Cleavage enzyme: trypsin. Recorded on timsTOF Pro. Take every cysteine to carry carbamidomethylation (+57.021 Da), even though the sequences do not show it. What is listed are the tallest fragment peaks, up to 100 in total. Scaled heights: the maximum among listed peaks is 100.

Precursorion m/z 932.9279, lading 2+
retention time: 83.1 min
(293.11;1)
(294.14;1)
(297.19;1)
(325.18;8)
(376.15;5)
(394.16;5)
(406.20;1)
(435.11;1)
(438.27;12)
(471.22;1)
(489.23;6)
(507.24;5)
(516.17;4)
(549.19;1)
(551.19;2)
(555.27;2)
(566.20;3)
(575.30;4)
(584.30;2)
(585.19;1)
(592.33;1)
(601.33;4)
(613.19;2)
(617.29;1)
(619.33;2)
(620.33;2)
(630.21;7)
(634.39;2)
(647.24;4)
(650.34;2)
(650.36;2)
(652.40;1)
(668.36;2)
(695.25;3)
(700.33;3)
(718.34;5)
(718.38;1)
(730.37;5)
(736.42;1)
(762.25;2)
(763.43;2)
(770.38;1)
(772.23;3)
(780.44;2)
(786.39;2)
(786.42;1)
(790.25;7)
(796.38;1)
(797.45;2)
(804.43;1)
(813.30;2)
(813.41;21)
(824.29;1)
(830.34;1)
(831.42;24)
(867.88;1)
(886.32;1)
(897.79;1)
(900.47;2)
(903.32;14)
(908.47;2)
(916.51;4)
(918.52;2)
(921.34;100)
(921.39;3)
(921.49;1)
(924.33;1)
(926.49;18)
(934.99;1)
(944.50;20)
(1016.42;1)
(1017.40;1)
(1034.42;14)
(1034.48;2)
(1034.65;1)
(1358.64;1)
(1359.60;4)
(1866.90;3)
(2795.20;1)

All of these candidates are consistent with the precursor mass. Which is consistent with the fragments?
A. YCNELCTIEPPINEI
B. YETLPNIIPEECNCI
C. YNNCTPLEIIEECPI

Answer: B

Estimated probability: 99%
Ions assigned: 293.11 -> b_2, 325.18 -> int. LPN, 376.15 -> b_3-H2O, 394.16 -> b_3, 435.11 -> int. CNC, 438.27 -> int. LPNI, 489.23 -> b_4-H2O, 507.24 -> b_4, 516.17 -> int. PEEC, 566.20 -> y_4, 630.21 -> int. PEECN, 695.25 -> y_5, 700.33 -> b_6-H2O, 718.34 -> b_6, 790.25 -> int. PEECNC, 813.41 -> b_7-H2O, 824.29 -> y_6, 831.42 -> b_7, 903.32 -> y_7-H2O, 916.51 -> a_8, 921.34 -> y_7, 926.49 -> b_8-H2O, 944.50 -> b_8, 1017.40 -> y_8-NH3, 1034.42 -> y_8